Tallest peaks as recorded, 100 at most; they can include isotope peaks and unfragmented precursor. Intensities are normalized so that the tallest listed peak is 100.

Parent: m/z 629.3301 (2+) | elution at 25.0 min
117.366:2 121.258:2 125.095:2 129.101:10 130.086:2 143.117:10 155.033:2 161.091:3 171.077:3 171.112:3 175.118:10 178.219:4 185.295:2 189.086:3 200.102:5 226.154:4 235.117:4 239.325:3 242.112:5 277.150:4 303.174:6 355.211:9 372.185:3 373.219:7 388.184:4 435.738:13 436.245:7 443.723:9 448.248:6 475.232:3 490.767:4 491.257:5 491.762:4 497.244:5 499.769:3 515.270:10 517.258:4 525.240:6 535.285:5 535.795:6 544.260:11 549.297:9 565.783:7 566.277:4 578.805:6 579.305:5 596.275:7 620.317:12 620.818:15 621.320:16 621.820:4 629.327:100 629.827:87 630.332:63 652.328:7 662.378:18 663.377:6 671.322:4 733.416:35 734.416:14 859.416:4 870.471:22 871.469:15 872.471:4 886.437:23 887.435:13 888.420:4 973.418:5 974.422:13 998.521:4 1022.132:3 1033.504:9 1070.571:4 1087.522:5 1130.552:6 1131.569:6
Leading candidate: TSAQHALTSVSR, firm
Explained intensity: 69%; From protein: C-X-C chemokine receptor type 4 (CXCR4, P61073); Position in protein: 311-322; Neutral mass: 1256.646 Da
Fragment ions: 161.091 a2, 171.077 b2-H2O, 175.118 y1, 189.086 b2, 200.102 internal-AQ, 242.112 b3-H2O, 388.184 b4, 435.738 y8^2+, 436.245 y8^2+ iso1, 448.248 y4, 490.767 y9-H2O^2+, 491.257 y9-NH3^2+, 491.762 y9-NH3^2+ iso1, 497.244 a5, 499.769 y9^2+, 525.240 b5, 535.285 y10^2+, 549.297 y5, 578.805 y11^2+, 579.305 y11^2+ iso1, 596.275 b6, 620.317 prec-H2O^2+, 620.818 prec-NH3^2+, 621.320 prec-NH3^2+ iso1, 621.820 prec-NH3^2+ iso2, 629.327 prec^2+, 629.827 prec^2+ iso1, 630.332 prec^2+ iso2, 662.378 y6, 663.377 y6 iso1, 733.416 y7, 734.416 y7 iso1, 870.471 y8, 871.469 y8 iso1, 872.471 y8 iso2, 998.521 y9

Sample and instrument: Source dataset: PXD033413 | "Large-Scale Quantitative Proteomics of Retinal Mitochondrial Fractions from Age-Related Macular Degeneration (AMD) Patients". The sample originates from Homo sapiens. Experimental condition: material: retinal pigment epithelium, organelle-enriched fraction; clinical group: no AMD (Minnesota Grading System stage 1). Digest: trypsin. MS/MS acquired on Orbitrap Fusion Lumos.